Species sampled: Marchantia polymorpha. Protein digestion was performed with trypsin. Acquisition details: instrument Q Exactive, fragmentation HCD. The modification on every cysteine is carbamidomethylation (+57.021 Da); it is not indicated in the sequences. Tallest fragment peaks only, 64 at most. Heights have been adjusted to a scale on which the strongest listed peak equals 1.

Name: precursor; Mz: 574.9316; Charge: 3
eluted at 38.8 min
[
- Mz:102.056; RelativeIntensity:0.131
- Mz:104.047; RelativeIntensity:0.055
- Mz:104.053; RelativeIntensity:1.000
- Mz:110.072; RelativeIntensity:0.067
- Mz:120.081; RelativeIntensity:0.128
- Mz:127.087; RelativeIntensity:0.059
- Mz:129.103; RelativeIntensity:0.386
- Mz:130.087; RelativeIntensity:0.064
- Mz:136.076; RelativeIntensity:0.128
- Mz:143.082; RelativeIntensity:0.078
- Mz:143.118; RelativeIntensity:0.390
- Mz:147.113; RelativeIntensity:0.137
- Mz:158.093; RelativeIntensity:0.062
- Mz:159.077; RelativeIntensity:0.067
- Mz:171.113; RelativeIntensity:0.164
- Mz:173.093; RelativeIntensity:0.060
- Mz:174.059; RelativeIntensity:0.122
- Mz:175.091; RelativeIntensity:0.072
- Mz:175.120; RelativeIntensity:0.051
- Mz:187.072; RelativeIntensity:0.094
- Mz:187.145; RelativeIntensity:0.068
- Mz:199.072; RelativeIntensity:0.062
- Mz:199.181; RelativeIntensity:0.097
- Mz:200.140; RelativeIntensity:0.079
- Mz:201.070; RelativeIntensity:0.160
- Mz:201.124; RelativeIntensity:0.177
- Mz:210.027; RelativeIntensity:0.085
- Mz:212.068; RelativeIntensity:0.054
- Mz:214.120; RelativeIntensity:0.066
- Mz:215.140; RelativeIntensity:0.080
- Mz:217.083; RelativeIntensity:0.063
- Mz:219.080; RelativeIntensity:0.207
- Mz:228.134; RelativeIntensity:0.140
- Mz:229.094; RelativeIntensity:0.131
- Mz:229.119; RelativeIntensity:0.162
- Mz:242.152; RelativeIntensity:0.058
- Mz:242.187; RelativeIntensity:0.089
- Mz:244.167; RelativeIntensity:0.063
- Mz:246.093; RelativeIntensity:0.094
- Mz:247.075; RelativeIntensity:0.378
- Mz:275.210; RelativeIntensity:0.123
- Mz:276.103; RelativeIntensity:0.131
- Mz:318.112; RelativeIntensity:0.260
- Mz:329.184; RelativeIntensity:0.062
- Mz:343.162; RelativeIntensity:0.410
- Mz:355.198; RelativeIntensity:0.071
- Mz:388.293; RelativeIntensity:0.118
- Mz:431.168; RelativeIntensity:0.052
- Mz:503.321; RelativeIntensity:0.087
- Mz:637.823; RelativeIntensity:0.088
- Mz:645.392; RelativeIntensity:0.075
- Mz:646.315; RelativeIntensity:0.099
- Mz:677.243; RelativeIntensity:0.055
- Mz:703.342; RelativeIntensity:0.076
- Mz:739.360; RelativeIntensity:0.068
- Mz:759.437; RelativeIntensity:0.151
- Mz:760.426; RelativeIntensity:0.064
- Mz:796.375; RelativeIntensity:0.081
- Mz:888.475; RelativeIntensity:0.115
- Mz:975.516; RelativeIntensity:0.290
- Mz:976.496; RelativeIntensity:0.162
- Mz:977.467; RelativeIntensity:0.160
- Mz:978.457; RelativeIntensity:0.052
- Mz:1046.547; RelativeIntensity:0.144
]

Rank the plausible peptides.
MN(+0.98)AMNNASENAADLKK
Confidence in the match: almost certain

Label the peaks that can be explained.
102.056 [immonium E], 104.053 [immonium M], 129.103 [y1-H2O], 130.087 [y1-NH3], 143.082 [internal AA], 147.113 [y1], 159.077 [internal AS], 187.072 [internal N(+0.98)A], 199.072 [internal SE-H2O], 201.124 [internal DL-CO], 217.083 [internal SE], 219.080 [a2], 229.094 [internal NN], 229.119 [internal DL], 242.187 [internal LK], 246.093 [internal MN], 247.075 [b2], 275.210 [y2], 318.112 [b3], 388.293 [y3], 503.321 [y4], 637.823 [y12²⁺], 645.392 [y6], 677.243 [b6], 703.342 [y13²⁺], 759.437 [y7], 796.375 [y15²⁺], 888.475 [y8], 975.516 [y9], 1046.547 [y10]

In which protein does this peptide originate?
F-ATPase gamma subunit (Mp_5g19870, A0AAF6BK76), residues 340 to 355; number of other genes with the same peptide: 1.